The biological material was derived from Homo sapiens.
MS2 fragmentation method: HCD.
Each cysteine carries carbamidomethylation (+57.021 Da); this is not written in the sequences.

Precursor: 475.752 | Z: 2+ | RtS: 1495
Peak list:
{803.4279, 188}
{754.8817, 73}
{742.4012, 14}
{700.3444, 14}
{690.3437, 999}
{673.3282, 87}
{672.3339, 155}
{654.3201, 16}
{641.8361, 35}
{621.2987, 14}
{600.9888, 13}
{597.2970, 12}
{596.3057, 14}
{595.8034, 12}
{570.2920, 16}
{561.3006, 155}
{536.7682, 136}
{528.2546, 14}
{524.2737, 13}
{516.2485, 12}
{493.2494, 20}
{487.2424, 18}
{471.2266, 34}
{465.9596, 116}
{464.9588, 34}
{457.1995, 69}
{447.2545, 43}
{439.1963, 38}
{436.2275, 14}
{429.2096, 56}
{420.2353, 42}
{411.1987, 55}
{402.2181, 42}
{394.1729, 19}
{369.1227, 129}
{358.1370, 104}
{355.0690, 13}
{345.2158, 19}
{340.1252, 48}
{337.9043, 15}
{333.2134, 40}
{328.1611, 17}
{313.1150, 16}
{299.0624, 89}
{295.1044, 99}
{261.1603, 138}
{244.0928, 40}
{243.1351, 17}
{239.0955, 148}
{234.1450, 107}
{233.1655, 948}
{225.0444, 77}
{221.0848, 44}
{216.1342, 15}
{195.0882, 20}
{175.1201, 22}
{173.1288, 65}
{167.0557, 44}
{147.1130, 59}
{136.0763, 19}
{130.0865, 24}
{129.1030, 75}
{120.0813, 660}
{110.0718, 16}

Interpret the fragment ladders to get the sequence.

The precursor ion at m/z 475.752 carries charge 2+, so its neutral mass is 949.489 Da.

From a start of water plus a proton (19.018), the y ions read from the C-terminal end:
y1 147.1130: +128.0952 = K
y2 234.1450: +87.0320 = S
y3 333.2134: +99.0684 = V
y4 447.2545: +114.0411 = N
y5 561.3006: +114.0461 = N
y6 690.3437: +129.0431 = E
y7 803.4279: +113.0842 = L/I
Subtracting the last y ion from MH+: 147.07 = F

Sequence matched: FIENNVSK (theoretical mass 949.487 Da). Telling L from I takes more than these masses.

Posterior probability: 0.99
Matched peaks:
- 120.0813: immonium F
- 129.1030: y1-H2O
- 130.0865: y1-NH3
- 147.1130: y1
- 216.1342: y2-H2O
- 233.1655: a2
- 234.1450: y2
- 243.1351: int(IE)
- 244.0928: int(EN)
- 261.1603: b2
- 328.1611: int(NNV)
- 333.2134: y3
- 340.1252: int(ENN-H2O)
- 358.1370: int(ENN)
- 402.2181: y7(2+)
- 447.2545: y4
- 561.3006: y5
- 672.3339: y6-H2O
- 690.3437: y6
- 803.4279: y7